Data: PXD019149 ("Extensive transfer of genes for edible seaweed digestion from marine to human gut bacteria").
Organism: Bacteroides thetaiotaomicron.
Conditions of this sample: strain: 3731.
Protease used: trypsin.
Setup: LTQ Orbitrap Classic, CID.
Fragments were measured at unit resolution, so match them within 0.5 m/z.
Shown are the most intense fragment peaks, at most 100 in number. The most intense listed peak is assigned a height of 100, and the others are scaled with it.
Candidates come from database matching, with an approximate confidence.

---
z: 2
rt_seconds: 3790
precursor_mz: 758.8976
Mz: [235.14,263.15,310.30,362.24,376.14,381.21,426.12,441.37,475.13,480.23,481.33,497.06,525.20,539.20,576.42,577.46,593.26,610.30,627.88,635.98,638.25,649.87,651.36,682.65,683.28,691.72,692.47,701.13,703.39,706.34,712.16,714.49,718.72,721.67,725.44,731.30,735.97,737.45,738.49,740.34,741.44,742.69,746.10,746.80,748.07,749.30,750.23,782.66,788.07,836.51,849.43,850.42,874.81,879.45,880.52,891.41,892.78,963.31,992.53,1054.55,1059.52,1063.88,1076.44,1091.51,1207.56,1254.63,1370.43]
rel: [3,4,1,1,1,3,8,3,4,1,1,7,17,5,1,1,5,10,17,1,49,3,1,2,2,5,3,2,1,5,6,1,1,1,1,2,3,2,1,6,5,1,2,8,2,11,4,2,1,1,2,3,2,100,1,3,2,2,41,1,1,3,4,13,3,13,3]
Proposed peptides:
1. YVYVLPNNIMYK (prob. 99%)
PTMs: none | Chemical formula: C73H109N15O18S | Monoisotopic mass: 1515.7796 Da | Error: +0.7 ppm | Matched intensity: 67% | Cleavages seen: 7 of 11 | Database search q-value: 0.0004 | Organism: Bacteroides thetaiotaomicron | Residues whose order the peaks leave open: Y1-V2, P6-N7, N8-I9, Y11-K12
Labelled peaks: y(7) = 879.45; b(5) = 638.25; y(8) = 992.53; b(4) = 525.20; y(10)++ = 627.88; y(9) = 1091.51; y(10) = 1254.63; a(5) = 610.30; b(3) = 426.12; b(9) = 1076.44; b(2) = 263.15; b(10) = 1207.56; a(2) = 235.14; b(7) = 849.43; y(7) 13C = 880.52